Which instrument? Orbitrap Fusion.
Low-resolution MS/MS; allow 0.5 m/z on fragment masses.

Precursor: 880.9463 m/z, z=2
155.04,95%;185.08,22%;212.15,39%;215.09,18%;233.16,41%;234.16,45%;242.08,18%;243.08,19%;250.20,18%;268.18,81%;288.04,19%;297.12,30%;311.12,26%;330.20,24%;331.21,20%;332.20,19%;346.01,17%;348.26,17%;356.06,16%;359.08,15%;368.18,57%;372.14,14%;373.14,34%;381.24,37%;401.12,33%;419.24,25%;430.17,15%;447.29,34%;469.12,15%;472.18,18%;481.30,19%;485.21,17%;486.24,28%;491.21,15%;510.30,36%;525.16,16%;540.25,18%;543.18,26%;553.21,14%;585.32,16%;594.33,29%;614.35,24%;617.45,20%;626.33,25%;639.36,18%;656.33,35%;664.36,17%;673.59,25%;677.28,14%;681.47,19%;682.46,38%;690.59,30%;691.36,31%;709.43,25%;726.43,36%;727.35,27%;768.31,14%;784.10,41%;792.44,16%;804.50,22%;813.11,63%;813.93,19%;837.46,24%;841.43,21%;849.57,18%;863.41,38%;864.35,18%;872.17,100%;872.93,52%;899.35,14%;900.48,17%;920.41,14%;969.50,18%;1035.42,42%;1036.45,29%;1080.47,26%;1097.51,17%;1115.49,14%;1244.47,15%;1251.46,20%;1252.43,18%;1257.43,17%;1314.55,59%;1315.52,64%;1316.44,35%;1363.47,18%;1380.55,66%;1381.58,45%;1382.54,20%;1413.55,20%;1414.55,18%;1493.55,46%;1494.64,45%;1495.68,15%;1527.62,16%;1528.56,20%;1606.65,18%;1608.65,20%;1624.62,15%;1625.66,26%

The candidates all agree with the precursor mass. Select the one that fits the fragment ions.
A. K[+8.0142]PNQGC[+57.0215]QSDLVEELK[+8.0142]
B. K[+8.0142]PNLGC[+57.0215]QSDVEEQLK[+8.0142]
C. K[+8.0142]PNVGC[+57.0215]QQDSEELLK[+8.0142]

Candidate C. Matching b and y ions: 12 for A, 12 for B and 29 for C.

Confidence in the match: firm, 99%
Peak identities:
- y1, 155.04
- b2, 234.16
- y2-H2O, 250.20
- y2, 268.18
- b3-H2O, 330.20
- b3, 348.26
- y3, 381.24
- a4, 419.24
- b4-NH3, 430.17
- b4, 447.29
- y8++, 485.21
- b5-H2O, 486.24
- y4, 510.30
- y5, 639.36
- b6, 664.36
- y6, 726.43
- b7, 792.44
- y14++, 813.11
- y7, 841.43
- precursor-H2O++, 872.17
- b8, 920.41
- y8, 969.50
- b9, 1035.42
- b9 iso1, 1036.45
- y9-NH3, 1080.47
- y9, 1097.51
- b11, 1251.46
- b11 iso1, 1252.43
- y10, 1257.43
- y11, 1314.55
- b12-NH3, 1363.47
- b12, 1380.55
- b12 iso1, 1381.58
- y12, 1413.55
- y12 iso1, 1414.55
- b13, 1493.55
- b13 iso1, 1494.64
- y13, 1527.62
- b14, 1606.65
- y14, 1624.62